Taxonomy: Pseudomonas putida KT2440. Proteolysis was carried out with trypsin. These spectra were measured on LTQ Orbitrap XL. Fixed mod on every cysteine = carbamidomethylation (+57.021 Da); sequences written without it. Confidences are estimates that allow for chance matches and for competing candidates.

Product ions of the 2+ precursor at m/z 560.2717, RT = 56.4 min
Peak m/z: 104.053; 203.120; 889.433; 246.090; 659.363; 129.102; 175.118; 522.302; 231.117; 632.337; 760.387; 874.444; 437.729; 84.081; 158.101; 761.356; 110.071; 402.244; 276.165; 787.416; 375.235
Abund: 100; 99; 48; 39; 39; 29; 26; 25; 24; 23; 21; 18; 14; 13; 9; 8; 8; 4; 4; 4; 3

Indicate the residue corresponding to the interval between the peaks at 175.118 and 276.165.
Peak-to-peak difference 101.047; matches threonine (T), residue mass 101.048.

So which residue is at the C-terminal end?
It is arginine (R).

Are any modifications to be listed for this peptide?
Nope.

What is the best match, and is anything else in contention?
{"GGMSQHFVTR": "99%"}

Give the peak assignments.
104.053 → imm. M
110.071 → imm. H
175.118 → y1
246.090 → b3
276.165 → y2
375.235 → y3
437.729 → y7++
522.302 → y4
659.363 → y5
787.416 → y6
874.444 → y7

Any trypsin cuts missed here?
None present.